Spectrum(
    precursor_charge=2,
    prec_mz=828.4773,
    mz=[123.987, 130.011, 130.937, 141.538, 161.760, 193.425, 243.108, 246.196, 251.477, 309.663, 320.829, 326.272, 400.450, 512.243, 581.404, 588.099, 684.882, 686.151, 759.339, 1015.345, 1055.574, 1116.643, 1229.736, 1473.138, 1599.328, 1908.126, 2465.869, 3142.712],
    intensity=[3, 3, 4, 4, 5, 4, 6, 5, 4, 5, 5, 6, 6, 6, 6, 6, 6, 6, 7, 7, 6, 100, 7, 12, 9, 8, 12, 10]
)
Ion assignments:
| m/z | ion |
|---|---|
| 1116.643 | y10 |
| 1229.736 | y11 +L |
| 243.108 | b3 +NGA |
Best match: NGALALPLAAIEFVTR (prob. 60%)
Measured neutral mass: 1654.940 Da

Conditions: Sample organism: Arabidopsis thaliana. Cleavage enzyme: trypsin. Instrument: Q Exactive. Peaks come from MaxQuant's processed lists, in which most multiply charged fragments are given as 1+.